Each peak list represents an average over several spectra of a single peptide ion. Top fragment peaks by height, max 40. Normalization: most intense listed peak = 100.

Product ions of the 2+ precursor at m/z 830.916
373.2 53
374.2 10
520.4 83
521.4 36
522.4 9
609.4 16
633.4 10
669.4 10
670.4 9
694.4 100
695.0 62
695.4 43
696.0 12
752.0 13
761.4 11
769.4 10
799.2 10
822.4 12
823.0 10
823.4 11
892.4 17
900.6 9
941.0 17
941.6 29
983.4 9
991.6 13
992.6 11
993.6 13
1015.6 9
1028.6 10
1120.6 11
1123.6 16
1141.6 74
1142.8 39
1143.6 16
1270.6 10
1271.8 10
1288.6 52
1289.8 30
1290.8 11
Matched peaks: 373.2 y(3), 374.2 y(3) M+1, 520.4 y(4), 521.4 y(4) M+1, 633.4 y(5), 694.4 y(12)^2, 752.0 y(13)^2, 761.4 y(6), 769.4 b(8), 892.4 y(7), 991.6 y(8), 1028.6 b(10), 1120.6 y(9), 1123.6 b(11)-18, 1141.6 b(11), 1270.6 b(12)-18, 1288.6 b(12)
Peptide: SADPGLEVMQLFPEK (0.99)
Modifications: none
Calculated monoisotopic mass: 1659.8178 Da
Share of listed intensity explained: 56%
Bonds covered: 9 of 14

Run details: Sample from Danio rerio. Fragmentation | CID. Expect fragment mass errors of up to 0.5 m/z.